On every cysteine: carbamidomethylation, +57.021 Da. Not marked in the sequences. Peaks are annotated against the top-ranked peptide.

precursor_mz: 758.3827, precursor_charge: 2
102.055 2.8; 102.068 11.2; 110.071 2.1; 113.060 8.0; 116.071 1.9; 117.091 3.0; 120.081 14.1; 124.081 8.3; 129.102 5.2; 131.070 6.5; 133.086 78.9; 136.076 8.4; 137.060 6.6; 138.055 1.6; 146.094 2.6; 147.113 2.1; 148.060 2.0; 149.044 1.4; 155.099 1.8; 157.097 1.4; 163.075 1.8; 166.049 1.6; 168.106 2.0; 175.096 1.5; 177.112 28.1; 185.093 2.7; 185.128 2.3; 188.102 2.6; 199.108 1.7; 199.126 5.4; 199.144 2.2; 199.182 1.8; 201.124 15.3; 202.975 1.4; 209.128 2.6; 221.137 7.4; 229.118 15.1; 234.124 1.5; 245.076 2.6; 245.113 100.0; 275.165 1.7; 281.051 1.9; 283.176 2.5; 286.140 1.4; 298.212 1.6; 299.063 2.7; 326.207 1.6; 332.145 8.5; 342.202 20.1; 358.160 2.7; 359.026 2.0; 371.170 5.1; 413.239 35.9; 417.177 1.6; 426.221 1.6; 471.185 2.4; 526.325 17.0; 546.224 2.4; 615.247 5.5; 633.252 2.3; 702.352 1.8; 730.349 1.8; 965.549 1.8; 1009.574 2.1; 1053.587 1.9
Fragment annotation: y1 +E 148.060, y2 +P 245.113, y3 +S 332.145, b2 +DI 229.118, b3 +I 342.202, b4 +A 413.239, b5 +I 526.325, a2 201.124, int(SP-CO) 157.097, int(SP) 185.093, int(IA) 185.128, int(DE) 245.076, int(IIA) 298.212, int(DEL) 358.160, int(LGMD) 417.177, Imm-E 102.055
Proposed sequence: DIIAILGMDELSPE
Confidence: 0.99
Competing matches: none
Intensity explained: 46%; Precursor neutral mass: 1514.751 Da; Order not shown by the fragments: D1-I2, L6-L11

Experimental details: The digesting enzyme was trypsin. Measured on Q Exactive HF (HCD).